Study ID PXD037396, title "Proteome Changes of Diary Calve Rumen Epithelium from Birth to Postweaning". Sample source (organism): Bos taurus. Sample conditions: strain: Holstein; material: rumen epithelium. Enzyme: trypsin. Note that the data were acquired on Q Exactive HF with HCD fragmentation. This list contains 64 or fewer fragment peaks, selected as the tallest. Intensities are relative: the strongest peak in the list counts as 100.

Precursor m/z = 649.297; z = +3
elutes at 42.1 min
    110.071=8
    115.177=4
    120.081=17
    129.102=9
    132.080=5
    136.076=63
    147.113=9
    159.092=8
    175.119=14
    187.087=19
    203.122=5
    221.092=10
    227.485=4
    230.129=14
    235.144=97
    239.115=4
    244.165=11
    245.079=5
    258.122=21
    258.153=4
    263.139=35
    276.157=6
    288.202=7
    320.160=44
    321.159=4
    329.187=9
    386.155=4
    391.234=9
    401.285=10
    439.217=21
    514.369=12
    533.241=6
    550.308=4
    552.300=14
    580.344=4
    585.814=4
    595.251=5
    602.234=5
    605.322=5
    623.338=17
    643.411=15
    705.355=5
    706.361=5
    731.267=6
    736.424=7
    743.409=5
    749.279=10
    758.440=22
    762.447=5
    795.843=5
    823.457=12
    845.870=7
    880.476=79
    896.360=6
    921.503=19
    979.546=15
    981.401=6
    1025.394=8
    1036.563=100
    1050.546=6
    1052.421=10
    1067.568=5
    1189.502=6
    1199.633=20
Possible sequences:
1. EHHTDEFEYDELILR, very likely, 90%
Modifications: none; Molecular formula: C86H124N22O30; Backbone bonds with an ion: 9 of 14; Protein: Protein-glutamine gamma-glutamyltransferase K (TGM1, F1MBB7); Location: 159-173; Observed mass: 1944.869 Da
Ion assignments:
110.071  Imm-H
120.081  Imm-F
136.076  Imm-Y
175.119  y1
239.115  a2
288.202  y2
386.155  b3-H2O
401.285  y3
514.369  y4
602.234  b5-H2O
643.411  y5
731.267  b6-H2O
749.279  b6
758.440  y6
896.360  b7
921.503  y7
1025.394  b8
1050.546  y8